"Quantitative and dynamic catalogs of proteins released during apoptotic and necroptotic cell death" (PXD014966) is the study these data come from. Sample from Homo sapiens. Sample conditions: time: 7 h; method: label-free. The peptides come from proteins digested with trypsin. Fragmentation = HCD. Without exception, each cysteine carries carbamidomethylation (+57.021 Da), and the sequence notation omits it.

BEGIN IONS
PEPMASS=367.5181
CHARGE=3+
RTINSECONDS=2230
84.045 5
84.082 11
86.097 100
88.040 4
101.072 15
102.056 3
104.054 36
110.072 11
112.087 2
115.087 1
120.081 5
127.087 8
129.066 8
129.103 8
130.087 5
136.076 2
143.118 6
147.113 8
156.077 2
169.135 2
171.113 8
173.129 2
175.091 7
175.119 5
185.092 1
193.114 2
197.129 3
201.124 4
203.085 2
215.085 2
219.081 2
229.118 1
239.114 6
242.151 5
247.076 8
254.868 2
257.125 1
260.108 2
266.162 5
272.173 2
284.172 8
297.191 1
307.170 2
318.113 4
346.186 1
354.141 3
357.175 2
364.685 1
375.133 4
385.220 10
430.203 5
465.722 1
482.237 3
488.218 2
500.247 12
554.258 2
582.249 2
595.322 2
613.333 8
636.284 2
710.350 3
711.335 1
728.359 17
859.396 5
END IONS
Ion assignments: 84.082 = imm(K-NH3), 86.097 = imm(L/I), 88.040 = imm(D), 101.072 = int(GA-CO), 104.054 = imm(M), 110.072 = imm(H), 129.066 = int(GA), 129.103 = y1-H2O, 130.087 = y1-NH3, 143.118 = a2, 147.113 = y1, 171.113 = b2, 175.091 = int(AM-CO), 193.114 = y3++, 201.124 = int(DI-CO), 203.085 = int(AM), 219.081 = int(MD-CO), 229.118 = int(DI), 239.114 = int(TH), 242.151 = b3, 247.076 = int(MD), 260.108 = int(GAM), 266.162 = y2-H2O, 284.172 = y2, 307.170 = y5++, 318.113 = int(AMD), 354.141 = int(DTH), 364.685 = y6++, 375.133 = int(GAMD), 385.220 = y3, 430.203 = y7++, 465.722 = y8++, 482.237 = y4-H2O, 488.218 = b5, 500.247 = y4, 595.322 = y5-H2O, 613.333 = y5, 710.350 = y6-H2O, 711.335 = y6-NH3, 728.359 = y6, 859.396 = y7
Leading candidate: LGAMDIDTHK - secure, 99%
Modifications: none
Error: -0.7 ppm
Share of listed intensity explained: 86%
Cleavages seen: 8 of 9
Observed mass: 1099.532 Da